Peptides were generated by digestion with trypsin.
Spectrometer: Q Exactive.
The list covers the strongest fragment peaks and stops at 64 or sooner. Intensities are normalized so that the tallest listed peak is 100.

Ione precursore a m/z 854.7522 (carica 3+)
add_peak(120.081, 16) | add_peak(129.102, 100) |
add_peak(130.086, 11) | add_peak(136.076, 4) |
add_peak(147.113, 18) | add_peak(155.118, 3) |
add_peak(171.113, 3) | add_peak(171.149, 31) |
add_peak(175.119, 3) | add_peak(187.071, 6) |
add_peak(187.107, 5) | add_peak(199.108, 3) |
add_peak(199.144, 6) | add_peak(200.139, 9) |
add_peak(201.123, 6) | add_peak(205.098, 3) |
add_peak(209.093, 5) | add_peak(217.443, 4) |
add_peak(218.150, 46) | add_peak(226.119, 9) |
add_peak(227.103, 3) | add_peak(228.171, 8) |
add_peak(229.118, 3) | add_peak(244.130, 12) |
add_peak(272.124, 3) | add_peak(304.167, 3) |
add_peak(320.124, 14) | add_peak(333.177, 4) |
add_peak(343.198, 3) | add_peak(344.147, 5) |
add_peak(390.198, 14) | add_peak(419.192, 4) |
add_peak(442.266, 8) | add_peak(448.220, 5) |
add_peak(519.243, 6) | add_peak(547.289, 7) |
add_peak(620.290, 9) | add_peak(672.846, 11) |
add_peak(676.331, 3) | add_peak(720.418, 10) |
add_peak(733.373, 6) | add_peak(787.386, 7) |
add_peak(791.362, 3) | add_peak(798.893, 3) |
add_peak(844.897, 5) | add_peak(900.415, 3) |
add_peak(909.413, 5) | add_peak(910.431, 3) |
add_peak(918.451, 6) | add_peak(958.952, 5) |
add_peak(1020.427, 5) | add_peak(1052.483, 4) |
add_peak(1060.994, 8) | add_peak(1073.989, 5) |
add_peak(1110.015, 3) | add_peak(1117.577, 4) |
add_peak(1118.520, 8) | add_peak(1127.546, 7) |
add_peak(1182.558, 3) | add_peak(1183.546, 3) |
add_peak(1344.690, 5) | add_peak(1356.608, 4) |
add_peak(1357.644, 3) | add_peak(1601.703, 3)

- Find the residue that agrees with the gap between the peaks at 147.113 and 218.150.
  Delta = 71.037; match: alanine (A) (residue mass 71.037).

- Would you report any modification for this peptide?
  No reportable modification.

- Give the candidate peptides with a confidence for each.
  1) VVKDGFVEDNDGNRVGQLTEGDAK (confidence 99%)

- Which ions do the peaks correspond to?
  129.10 (y1-H2O); 218.15 (y2); 171.15 (a2); 147.11 (y1); 120.08 (imm F); 390.20 (y4); 320.12 (int DGF); 244.13 (int KD); 672.85 (y13(2+)); 130.09 (y1-NH3); 620.29 (y6); 200.14 (y2-H2O); 1118.52 (y21(2+)); 1060.99 (y20(2+)); 442.27 (b4); 228.17 (int VK); 787.39 (y15(2+)); 187.07 (int EG); 201.12 (y2-NH3); 199.14 (b2); 918.45 (y9); 519.24 (y5); 733.37 (y7); 1344.69 (y13); 344.15 (int VED); 958.95 (y18(2+)); 909.41 (y17(2+)); 448.22 (int KDGF); 844.90 (y16(2+)); 333.18 (y3); 419.19 (int DGFV); 1052.48 (y20-NH3(2+)); 229.12 (int VE); 155.12 (b3-H2O(2+)); 900.42 (y17-H2O(2+)); 1182.56 (y22(2+)); 205.10 (int GF); 343.20 (int VKD); 304.17 (int GFV)